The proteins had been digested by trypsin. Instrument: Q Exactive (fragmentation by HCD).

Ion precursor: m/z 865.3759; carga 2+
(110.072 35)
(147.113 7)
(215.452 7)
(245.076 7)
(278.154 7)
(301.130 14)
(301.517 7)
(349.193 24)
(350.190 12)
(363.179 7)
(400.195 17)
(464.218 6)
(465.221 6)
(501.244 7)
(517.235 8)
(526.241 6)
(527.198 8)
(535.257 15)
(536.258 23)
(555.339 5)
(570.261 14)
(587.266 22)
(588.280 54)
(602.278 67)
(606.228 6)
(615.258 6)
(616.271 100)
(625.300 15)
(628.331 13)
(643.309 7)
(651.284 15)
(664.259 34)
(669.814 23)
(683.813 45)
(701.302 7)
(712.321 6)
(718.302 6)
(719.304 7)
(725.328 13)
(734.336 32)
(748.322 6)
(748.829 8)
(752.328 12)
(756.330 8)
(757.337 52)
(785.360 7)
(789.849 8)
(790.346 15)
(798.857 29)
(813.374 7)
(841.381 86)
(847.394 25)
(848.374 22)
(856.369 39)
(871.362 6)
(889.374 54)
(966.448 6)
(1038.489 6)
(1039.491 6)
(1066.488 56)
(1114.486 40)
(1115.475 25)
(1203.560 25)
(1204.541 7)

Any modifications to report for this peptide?
None.

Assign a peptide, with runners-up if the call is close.
TDAGRDPQPQHYTED (very strong, 99%)

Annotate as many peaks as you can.
* 527.198 = y4+
* 664.259 = y5+
* 889.374 = y7+
* 1114.486 = y9+
* 615.258 = y10++
* 757.337 = y13++
* 501.244 = b5+
* 616.271 = b6+
* 841.381 = b8+
* 1066.488 = b10+
* 1203.560 = b11+
* 602.278 = b11++
* 683.813 = b12++
* 734.336 = b13++
* 798.857 = b14++
* 245.076 = y2-H2O+
* 871.362 = y7-H2O+
* 748.829 = y13-NH3++
* 725.328 = b13-H2O++
* 789.849 = b14-H2O++
* 790.346 = b14-NH3++
* 856.369 = parent-H2O++
* 301.130 = internal-HY
* 363.179 = internal-PQH
* 400.195 = internal-DAGR
* 526.241 = internal-PQHY
* 756.330 = internal-PQHYTE
* 110.072 = H immonium